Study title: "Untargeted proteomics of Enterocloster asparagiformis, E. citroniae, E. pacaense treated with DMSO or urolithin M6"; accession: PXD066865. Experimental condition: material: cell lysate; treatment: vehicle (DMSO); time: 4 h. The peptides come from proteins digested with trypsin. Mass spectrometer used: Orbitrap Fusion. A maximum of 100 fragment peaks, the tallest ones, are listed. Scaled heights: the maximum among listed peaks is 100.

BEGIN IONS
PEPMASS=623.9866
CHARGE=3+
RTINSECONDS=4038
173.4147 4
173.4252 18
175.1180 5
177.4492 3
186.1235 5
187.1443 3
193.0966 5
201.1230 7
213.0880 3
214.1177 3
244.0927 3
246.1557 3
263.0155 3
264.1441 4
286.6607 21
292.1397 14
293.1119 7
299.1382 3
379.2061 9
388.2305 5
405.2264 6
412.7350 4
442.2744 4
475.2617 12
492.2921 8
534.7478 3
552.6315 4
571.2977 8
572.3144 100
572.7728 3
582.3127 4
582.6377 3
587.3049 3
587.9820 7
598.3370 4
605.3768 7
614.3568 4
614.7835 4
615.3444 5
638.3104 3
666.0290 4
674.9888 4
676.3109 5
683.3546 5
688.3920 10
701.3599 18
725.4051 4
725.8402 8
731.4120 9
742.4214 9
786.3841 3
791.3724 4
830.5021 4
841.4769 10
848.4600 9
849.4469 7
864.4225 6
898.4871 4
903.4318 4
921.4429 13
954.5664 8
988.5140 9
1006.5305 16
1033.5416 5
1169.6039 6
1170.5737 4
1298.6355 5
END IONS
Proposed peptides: {"IQHIINETGYEPSAAAR": "high, 99%"}
Modifications: none
Monoisotopic mass: 1868.9381 Da
Explained intensity: 52%
Stretches of unproven order: I1-H3, N6-E7
Explained peaks: 175.1180 (y1), 214.1177 (internal-AAA), 244.0927 (internal-NE), 246.1557 (y2), 286.6607 (y6^2+), 293.1119 (internal-YE), 379.2061 (b3), 388.2305 (y4), 475.2617 (y5), 492.2921 (b4), 572.3144 (y6), 605.3768 (b5), 701.3599 (y7), 848.4600 (b7), 864.4225 (y8), 903.4318 (y9-18), 921.4429 (y9), 988.5140 (b9-18), 1006.5305 (b9), 1169.6039 (b10), 1298.6355 (b11)